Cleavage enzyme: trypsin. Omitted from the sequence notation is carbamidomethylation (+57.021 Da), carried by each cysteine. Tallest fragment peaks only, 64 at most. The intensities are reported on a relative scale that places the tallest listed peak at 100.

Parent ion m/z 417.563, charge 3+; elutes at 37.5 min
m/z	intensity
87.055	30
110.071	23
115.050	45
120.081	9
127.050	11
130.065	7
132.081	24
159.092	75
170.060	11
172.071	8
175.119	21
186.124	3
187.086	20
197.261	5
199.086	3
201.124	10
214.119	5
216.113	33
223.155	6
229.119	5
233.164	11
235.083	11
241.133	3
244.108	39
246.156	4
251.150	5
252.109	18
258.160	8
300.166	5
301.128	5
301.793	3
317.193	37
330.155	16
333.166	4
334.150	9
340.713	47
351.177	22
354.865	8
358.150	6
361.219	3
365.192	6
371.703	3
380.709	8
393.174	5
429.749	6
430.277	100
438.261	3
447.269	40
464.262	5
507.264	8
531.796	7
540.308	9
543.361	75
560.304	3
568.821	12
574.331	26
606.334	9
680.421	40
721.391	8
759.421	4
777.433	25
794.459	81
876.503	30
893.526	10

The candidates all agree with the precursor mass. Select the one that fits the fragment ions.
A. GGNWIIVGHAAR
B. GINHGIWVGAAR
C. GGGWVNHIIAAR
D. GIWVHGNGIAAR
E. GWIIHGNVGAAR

Answer: C

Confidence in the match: 99%
Explained peaks: 175.12 (y1 +R) | 246.16 (y2 +A) | 317.19 (y3 +A) | 430.28 (y4 +I) | 543.36 (y5 +I) | 680.42 (y6 +H) | 340.71 (y6++) | 794.46 (y7 +N) | 893.53 (y8 +V) | 447.27 (y8++) | 540.31 (y9++ +W) | 568.82 (y10++ +G) | 115.05 (b2 +GG) | 172.07 (b3 +G) | 358.15 (b4 +W) | 300.17 (y3-NH3) | 777.43 (y7-NH3) | 876.50 (y8-NH3) | 531.80 (y9-NH3++) | 560.30 (y10-NH3++) | 87.06 (a2) | 330.16 (a4) | 186.12 (internal VN-CO) | 214.12 (internal VN) | 216.11 (internal GW-CO) | 223.16 (internal HI-CO) | 244.11 (internal GW) | 251.15 (internal HI) | 252.11 (internal NH) | 301.13 (internal GGW) | 351.18 (internal VNH) | 365.19 (internal NHI) | 464.26 (internal VNHI) | 110.07 (Imm-H) | 159.09 (Imm-W)